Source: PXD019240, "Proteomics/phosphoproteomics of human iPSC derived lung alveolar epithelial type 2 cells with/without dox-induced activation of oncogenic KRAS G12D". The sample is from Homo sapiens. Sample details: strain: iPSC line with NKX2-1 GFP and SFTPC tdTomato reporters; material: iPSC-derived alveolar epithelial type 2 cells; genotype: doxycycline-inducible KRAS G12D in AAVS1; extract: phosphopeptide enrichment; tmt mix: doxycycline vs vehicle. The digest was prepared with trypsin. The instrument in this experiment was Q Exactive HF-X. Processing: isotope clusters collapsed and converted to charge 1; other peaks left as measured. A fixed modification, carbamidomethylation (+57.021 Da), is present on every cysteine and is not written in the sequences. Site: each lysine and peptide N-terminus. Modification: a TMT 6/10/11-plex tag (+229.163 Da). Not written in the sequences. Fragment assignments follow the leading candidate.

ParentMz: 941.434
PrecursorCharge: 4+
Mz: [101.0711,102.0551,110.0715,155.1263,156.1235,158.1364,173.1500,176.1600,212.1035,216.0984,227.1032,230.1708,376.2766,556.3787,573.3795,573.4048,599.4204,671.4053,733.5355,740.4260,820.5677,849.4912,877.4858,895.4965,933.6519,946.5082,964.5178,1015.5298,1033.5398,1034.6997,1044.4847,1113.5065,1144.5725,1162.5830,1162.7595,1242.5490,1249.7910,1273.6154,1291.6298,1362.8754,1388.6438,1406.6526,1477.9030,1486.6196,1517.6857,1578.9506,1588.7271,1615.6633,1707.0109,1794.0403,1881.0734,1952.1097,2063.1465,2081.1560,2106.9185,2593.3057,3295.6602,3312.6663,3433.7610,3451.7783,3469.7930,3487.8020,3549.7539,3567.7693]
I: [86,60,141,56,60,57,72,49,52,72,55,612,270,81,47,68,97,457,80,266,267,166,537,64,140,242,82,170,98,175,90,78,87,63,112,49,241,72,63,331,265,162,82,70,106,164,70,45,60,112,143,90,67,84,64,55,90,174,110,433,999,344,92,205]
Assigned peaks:
  376.2766 y1 +K
  733.5355 y2 +K
  820.5677 y3 +S
  933.6519 y4 +I
  1034.6997 y5 +T
  1162.7595 y6 +Q
  1249.7910 y7 +S
  1362.8754 y8 +L
  1477.9030 y9 +D
  1578.9506 y10 +T
  1707.0109 y11 +Q
  1794.0403 y12 +S
  556.3787 b3 +GLR
  671.4053 b4 +D
  895.4965 b6 +SH
  2063.1465 y15-H3PO4
  740.4260 b5-H2O
  877.4858 b6-H2O
  964.5178 b7-H3PO4
  1044.4847 b7-H2O
  101.0711 immonium Q
  102.0551 immonium E
  110.0715 immonium H
  230.1708 cleaved tag
Proposed peptide: GLRDSHS[+79.9663]S[+79.9663]EEDEAS[+79.9663]SQTDLSQTISKK
Estimated confidence: outside chance
Not ruled out: GLRDSHS[+79.9663]S[+79.9663]EEDEASS[+79.9663]QTDLSQTISKK (outside chance); GLRDS[+79.9663]HS[+79.9663]S[+79.9663]EEDEASSQTDLSQTISKK (outside chance); GLRDS[+79.9663]HSS[+79.9663]EEDEAS[+79.9663]SQTDLSQTISKK (outside chance)
Localization is not certain.